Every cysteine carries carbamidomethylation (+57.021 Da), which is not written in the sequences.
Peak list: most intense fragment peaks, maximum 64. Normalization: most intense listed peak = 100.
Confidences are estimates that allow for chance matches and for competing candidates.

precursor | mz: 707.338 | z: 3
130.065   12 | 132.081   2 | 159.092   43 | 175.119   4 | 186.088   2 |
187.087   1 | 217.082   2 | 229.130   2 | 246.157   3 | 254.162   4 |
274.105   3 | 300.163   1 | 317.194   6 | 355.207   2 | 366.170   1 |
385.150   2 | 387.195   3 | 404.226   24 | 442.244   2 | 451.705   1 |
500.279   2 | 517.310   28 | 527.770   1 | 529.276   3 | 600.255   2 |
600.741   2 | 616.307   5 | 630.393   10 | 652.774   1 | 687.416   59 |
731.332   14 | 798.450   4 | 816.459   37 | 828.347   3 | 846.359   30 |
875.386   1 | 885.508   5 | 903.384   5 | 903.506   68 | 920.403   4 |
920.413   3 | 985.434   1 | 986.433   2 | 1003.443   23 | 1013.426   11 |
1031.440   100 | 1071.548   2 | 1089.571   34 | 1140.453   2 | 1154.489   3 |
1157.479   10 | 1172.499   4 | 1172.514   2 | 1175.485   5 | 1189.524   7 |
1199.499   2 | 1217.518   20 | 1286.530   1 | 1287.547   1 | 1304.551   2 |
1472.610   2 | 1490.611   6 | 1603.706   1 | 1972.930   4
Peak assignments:
159.092 imm. W
175.119 y1
186.088 internal GQ
217.082 internal SE
229.130 y2-NH3
246.157 y2
254.162 b2
274.105 internal SEG
300.163 y3-NH3
317.194 y3
355.207 b3
366.170 b7^2
387.195 y4-NH3
404.226 y4
442.244 b4
500.279 y5-NH3
517.310 y5
529.276 b5
600.255 b11-H2O^2
616.307 b6
630.393 y6
652.774 b12^2
687.416 y7
731.332 b7
798.450 y8-H2O
816.459 y8
828.347 b8-H2O
846.359 b8
875.386 a9
903.384 b9
1003.443 a10
1013.426 b10-H2O
1031.440 b10
1089.571 y10
1189.524 a11
1199.499 b11-H2O
1217.518 b11
1286.530 b12-H2O
1304.551 b12
1472.610 b14-H2O
1490.611 b14
1603.706 b15
Candidates, best first:
* RPTSSSDDGQWSEGLISAAR (confident)
Backbone bonds with an ion: 18 of 19
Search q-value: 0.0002

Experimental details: Species in the dataset: Spodoptera frugiperda and Trichoplusia ni. Experimental condition: strain: High Five; material: cells; extract: tryptic peptides, high pH reversed-phase prefractionated; method: MaxQuant Andromeda peak list, HCD FTMS. Proteolysis was carried out with trypsin. Note that fragments of known charge are reported as if singly charged.